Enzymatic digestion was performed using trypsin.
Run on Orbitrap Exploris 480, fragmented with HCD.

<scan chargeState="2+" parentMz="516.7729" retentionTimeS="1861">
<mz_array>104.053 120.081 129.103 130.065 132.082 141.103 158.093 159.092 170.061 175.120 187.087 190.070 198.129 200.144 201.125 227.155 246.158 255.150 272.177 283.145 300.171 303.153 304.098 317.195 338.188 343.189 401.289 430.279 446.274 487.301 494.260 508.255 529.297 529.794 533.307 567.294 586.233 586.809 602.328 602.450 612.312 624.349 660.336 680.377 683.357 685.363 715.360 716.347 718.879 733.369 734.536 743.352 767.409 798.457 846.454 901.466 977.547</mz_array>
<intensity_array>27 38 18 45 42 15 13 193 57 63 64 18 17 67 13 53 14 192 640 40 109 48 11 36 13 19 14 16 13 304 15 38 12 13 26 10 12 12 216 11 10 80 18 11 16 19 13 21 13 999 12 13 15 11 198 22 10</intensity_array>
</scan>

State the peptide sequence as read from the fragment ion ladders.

Charge 2+ and m/z 516.7729 put the neutral mass of the precursor at 1031.531 Da.

y ions read from the C-terminal end; the starting point is water plus a proton (19.018):
y1 175.120: +156.102 = R
y2 246.158: +71.038 = A
y3 317.195: +71.037 = A
y4 430.279: +113.084 = L/I
y5 487.301: +57.022 = G
y6 602.328: +115.027 = D
y7 733.369: +131.041 = M
y8 846.454: +113.085 = L/I
From: last y ion; to: whole peptide (MH+); difference: 186.08 = W

b-ion ladder, read starting at the N-terminus, from a single proton (1.007):
b2 300.171: +299.164 = possibly L/I + W (order not shown)
b? 716.347: +416.176 = residues not identified by this step
Mass difference, last b ion to MH+ minus H2O: 298.18 = residues not identified by this step

Peptide: WIMDGLAAR | calculated mass: 1031.522 Da. These steps cannot tell L from I.

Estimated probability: 99%
Annotation: 104.05 is M immonium; 158.09 is y(1)-NH3; 159.09 is W immonium; 175.12 is y(1); 246.16 is y(2); 272.18 is a(2); 300.17 is b(2); 304.10 is MDG internal; 317.20 is y(3); 430.28 is y(4); 487.30 is y(5); 508.26 is precursor-NH3(2+); 602.33 is y(6); 715.36 is y(7)-H2O; 716.35 is b(6); 733.37 is y(7); 846.45 is y(8)